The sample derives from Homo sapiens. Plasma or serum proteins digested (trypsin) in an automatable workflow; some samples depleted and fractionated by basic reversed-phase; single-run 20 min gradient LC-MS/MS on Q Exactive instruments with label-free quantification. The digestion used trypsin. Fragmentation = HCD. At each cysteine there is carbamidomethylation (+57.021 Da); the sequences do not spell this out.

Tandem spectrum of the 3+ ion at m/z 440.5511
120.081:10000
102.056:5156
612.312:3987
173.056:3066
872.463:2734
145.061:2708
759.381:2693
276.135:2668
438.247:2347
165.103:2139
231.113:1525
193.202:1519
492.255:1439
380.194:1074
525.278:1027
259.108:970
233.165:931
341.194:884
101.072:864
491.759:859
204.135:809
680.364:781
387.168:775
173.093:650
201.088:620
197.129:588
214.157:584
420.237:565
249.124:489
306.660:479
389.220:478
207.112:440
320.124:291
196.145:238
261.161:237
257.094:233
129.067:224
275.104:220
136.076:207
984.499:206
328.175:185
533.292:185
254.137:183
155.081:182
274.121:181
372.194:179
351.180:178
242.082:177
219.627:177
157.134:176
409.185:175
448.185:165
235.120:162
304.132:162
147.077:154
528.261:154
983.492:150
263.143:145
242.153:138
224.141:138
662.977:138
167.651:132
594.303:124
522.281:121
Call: [Carbamyl]-EFQLFSSPHGK
Confidence in the match: almost certain, 99%
Modifications: carbamylation on the N-terminus
Formula: C60H86N16O18
Calculated monoisotopic mass: 1318.6306 Da
Explained intensity: 77%
Bonds covered: 9 of 10
Measured neutral mass: 1318.631 Da
Order not shown by the fragments: G10-K11
Ions assigned: Imm-Q (101.072), Imm-E (102.056), Imm-F (120.081), a1 (145.061), b1 (173.056), y2 (204.135), int(QL-28) (214.157), y4^2 (219.627), int(LF-28) (233.165), int(PH) (235.120), int(QL) (242.153), y5-18^2 (254.137), int(LF) (261.161), y5^2 (263.143), int(FQ) (276.135), y6^2 (306.660), b2 (320.124), y3 (341.194), y7^2 (380.194), int(FQL) (389.220), int(SSPH) (409.185), y4-18 (420.237), y4 (438.247), b3 (448.185), y9-18^2 (491.759), y9-17^2 (492.255), y5 (525.278), y6-18 (594.303), y6 (612.312), y7 (759.381), y8 (872.463), y9-17 (983.492)